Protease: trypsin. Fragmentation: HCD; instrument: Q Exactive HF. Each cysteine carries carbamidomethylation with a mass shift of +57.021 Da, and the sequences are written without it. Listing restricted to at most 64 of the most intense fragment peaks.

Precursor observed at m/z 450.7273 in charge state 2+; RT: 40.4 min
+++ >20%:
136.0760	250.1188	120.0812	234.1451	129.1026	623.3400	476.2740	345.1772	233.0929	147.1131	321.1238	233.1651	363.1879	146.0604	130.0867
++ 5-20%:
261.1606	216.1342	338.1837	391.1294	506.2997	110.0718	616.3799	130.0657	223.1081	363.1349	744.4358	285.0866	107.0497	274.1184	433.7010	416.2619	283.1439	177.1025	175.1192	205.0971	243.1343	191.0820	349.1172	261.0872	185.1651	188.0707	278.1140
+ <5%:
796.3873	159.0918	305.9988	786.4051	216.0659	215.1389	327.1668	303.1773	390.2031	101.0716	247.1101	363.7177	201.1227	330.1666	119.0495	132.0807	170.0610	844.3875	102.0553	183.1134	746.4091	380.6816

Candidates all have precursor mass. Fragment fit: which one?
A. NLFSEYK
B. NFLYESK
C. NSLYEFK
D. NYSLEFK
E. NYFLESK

E = NYFLESK.

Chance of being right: 0.99
Fragment assignments: 102.06 Imm-E | 120.08 Imm-F | 129.10 y1-H2O | 130.09 y1-NH3 | 136.08 Imm-Y | 147.11 y1 | 215.14 int LE-CO | 216.13 y2-H2O | 233.17 int FL-CO | 234.15 y2 | 243.13 int LE | 250.12 a2 | 261.09 b2-NH3 | 261.16 int FL | 278.11 b2 | 330.17 int LES | 345.18 y3-H2O | 363.19 y3 | 390.20 int FLE | 476.27 y4 | 623.34 y5 | 786.41 y6